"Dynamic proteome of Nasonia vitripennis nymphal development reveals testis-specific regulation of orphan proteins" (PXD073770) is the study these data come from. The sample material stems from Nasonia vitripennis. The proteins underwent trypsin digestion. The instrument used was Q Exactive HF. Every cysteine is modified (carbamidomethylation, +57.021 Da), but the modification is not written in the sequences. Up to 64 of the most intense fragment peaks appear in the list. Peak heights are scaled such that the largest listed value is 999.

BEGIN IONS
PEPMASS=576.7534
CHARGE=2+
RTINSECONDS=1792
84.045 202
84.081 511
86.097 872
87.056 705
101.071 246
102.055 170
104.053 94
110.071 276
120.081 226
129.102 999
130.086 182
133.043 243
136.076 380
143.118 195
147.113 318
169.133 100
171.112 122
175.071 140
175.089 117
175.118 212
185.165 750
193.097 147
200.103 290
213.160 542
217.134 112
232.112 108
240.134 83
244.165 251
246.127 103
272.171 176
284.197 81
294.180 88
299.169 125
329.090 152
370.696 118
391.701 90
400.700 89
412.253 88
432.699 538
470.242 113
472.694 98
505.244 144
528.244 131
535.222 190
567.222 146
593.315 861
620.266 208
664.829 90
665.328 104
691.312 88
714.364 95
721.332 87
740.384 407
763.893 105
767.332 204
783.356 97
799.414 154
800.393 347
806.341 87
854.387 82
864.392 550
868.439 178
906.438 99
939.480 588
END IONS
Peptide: SSNPFDNM[+15.9949]PK (confidence 99%)
Modifications: oxidation on M8 | Theoretical neutral mass: 1151.4917 Da | Share of listed intensity explained: 36% | Bonds covered: 7 of 9 | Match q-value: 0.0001 | Protein match: Elongation factor 1-gamma (103316711, A0A7M7H607) | Neutral mass: 1151.492 Da
Ion assignments: y1 = 147.113; y2 = 244.165; y4 = 505.244; y5 = 620.266; y6 = 767.332; y7 = 864.392; y7²⁺ = 432.699; b2 = 175.071; y1-H2O = 129.102; y1-NH3 = 130.086; y7-CH4SO = 800.393; y7-CH4SO²⁺ = 400.700; imm(K-NH3) = 84.081; imm(N) = 87.056; imm(M) = 104.053; imm(F) = 120.081
Probable second peptide in the scan: IVAQFPSHPR, 2+, precursor 576.32. Ions: y1 = 175.118; b2 = 213.160; y2 = 272.171; b3 = 284.197; b4 = 412.253; y5 = 593.315; y6 = 740.384; y7 = 868.439; y8 = 939.480